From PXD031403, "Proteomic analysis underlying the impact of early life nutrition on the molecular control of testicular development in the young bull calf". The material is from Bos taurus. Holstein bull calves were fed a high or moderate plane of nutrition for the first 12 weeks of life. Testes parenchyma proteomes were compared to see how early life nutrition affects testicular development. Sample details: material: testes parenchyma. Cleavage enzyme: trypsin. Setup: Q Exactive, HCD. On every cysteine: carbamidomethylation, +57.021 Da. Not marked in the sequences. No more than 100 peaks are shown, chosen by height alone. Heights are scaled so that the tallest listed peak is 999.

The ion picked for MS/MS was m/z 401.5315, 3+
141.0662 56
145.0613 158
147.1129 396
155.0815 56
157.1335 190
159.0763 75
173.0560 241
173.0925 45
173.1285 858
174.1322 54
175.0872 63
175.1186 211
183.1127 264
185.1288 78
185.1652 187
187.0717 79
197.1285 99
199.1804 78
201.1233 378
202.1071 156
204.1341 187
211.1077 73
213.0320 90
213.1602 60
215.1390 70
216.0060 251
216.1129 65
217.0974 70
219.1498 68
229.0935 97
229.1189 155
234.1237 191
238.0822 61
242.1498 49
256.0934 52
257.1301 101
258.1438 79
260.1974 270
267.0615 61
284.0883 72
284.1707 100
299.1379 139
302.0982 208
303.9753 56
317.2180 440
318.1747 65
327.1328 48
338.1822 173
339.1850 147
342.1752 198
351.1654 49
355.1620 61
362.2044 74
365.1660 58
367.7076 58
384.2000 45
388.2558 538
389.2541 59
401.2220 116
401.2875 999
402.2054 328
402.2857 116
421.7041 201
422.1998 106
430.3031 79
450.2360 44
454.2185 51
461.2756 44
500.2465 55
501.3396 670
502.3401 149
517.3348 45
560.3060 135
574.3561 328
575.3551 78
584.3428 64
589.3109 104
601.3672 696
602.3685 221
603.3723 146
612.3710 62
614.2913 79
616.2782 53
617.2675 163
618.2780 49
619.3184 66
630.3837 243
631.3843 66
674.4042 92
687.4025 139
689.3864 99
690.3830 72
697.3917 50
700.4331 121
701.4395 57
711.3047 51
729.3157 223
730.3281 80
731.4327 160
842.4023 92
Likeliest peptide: NFVLDNTDHK
Estimated confidence: strong, 90%
PTMs: none
Elemental formula: C52H79N15O18
Matched intensity: 10%
Protein: Cap-specific mRNA (nucleoside-2'-O-)-methyltransferase 1 (CMTR1, A2VE39)
Precursor neutral mass: 1201.573 Da
Annotated peaks:
y1 +K	147.11
y2 +H	284.17
y4 +TD	500.25
y5 +N	614.29
y6 +D	729.32
y6++	365.17
y7 +L	842.40
y7++	421.70
y5-NH3++	299.14
y6-H2O	711.30
a2	234.12
Probable second peptide in the scan: DGELAGLK (2+, m/z 401.72): b2 173.06, y2 260.20, b3 302.10, y3 317.22, y4 388.26, y5 501.34, y6 630.38, y7 687.40